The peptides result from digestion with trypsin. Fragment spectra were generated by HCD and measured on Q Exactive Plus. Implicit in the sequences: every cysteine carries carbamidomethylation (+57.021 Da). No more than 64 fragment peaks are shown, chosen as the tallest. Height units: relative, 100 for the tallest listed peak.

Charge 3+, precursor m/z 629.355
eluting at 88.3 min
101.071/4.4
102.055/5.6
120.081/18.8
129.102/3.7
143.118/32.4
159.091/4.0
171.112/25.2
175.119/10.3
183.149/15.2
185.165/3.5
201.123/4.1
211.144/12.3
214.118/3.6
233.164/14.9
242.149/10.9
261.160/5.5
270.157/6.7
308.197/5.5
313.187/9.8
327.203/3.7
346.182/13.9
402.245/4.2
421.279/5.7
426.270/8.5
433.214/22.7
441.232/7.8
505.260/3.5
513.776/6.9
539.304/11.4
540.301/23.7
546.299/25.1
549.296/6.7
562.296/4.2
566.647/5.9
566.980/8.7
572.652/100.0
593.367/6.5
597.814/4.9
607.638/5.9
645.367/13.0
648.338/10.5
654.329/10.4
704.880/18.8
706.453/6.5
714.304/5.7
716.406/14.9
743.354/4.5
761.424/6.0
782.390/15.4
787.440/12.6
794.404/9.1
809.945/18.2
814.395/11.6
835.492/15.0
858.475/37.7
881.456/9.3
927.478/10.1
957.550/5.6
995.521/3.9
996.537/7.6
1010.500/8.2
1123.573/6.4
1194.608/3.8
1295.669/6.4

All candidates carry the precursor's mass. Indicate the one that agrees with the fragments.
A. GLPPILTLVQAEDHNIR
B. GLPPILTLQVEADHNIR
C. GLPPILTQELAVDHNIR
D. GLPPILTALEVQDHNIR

D; GLPPILTALEVQDHNIR. Ion matches (b and y): 14 for A, 14 for B, 14 for C and 18 for D.

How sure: 99%
Explained peaks: 101.07 [imm(Q)], 102.06 [imm(E)], 143.12 [a2], 171.11 [b2], 175.12 [y1], 270.16 [y4++], 308.20 [internal-LPP], 402.25 [y3], 421.28 [internal-LPPI], 441.23 [y7++], 539.30 [y4], 540.30 [y14+++], 562.30 [y9++], 572.65 [y15+++], 593.37 [internal-PPILTA], 597.81 [y10++], 648.34 [y11++], 654.33 [y5], 704.88 [y12++], 761.42 [y13++], 782.39 [y6], 809.95 [y14++], 858.48 [y15++], 881.46 [y7], 1010.50 [y8], 1295.67 [y11]